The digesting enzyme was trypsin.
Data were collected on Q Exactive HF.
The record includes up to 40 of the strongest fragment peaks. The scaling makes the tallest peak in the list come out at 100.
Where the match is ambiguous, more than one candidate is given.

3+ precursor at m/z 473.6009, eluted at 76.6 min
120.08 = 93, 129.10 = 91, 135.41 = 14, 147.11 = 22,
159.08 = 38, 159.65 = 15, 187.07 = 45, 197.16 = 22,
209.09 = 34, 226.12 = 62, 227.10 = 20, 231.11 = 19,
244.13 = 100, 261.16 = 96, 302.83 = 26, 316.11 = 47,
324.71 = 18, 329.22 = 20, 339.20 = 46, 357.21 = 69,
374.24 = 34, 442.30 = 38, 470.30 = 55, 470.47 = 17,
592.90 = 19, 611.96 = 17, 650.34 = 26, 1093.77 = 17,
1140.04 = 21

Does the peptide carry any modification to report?
No reportable modification.

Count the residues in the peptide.
12 residues in total.

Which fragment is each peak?
120.08: Imm-F; 129.10: y1-18; 147.11: y1; 159.08: internal-GE-28; 187.07: internal-GE; 226.12: b2-18; 227.10: b2-17; 244.13: b2; 261.16: y2; 316.11: internal-GEE; 329.22: a3; 339.20: b3-18; 357.21: b3; 374.24: y3; 442.30: a4; 470.30: b4; 650.34: y5

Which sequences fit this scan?
KDIILGEEFINK
Confidence in the match: 98%
Other contenders: none close

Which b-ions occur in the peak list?
b2, b3 and b4.

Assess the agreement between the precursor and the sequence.
Error -0.6 ppm vs. calculated m/z 473.6012.